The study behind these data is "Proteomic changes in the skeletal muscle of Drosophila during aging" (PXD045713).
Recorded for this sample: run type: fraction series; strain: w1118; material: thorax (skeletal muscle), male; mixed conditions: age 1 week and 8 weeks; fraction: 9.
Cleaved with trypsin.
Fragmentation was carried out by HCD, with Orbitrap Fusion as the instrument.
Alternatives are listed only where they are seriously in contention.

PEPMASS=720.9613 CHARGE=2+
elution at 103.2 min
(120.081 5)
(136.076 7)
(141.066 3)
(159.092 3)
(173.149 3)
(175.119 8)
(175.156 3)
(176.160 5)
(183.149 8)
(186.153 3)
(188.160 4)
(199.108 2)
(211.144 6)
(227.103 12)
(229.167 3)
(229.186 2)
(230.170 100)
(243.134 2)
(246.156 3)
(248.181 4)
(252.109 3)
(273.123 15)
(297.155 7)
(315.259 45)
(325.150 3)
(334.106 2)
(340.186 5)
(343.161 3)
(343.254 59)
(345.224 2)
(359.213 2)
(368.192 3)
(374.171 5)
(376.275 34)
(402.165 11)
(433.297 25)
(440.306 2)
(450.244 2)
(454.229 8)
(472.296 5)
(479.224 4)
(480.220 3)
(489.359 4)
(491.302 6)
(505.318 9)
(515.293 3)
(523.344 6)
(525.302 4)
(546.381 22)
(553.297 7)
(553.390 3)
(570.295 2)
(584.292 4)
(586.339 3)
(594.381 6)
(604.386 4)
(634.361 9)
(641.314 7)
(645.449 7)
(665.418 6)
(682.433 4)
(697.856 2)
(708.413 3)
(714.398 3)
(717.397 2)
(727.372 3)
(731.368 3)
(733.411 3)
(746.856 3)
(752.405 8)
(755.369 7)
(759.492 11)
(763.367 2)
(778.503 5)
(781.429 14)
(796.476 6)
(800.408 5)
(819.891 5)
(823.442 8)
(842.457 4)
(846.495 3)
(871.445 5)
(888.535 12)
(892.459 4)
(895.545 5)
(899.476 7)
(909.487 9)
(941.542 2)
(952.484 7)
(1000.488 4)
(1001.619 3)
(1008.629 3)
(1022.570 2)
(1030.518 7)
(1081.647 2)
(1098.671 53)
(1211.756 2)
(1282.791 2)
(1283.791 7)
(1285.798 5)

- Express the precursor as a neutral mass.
  From (m/z − 1.00728) × 2 we get 1439.908 Da.

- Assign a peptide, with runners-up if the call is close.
  (tmt)-IPIENVLGK(tmt)
How sure: 99%
Close rivals: none close

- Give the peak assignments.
  230.170	intact tag
315.259	a1
325.150	internal ENV-H2O
340.186	internal PIE
343.161	internal ENV
343.254	b1
376.275	y1
433.297	y2
440.306	b2
454.229	internal PIEN
546.381	y3
553.297	internal PIENV
553.390	b3
645.449	y4
682.433	b4
759.492	y5
796.476	b5
888.535	y6
895.545	b6
1001.619	y7
1008.629	b7
1081.647	y8-NH3
1098.671	y8

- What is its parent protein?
  Very long-chain specific acyl-CoA dehydrogenase, mitochondrial (CG7461-RB, C9QPI7), residues 307 to 315 (other genes whose proteins hold it: 1).

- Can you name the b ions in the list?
  b1, b2, b3, b4, b5, b6 and b7.

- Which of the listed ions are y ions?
  y1, y2, y3, y4, y5, y6, y7 and y8.

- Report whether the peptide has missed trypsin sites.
  No, none.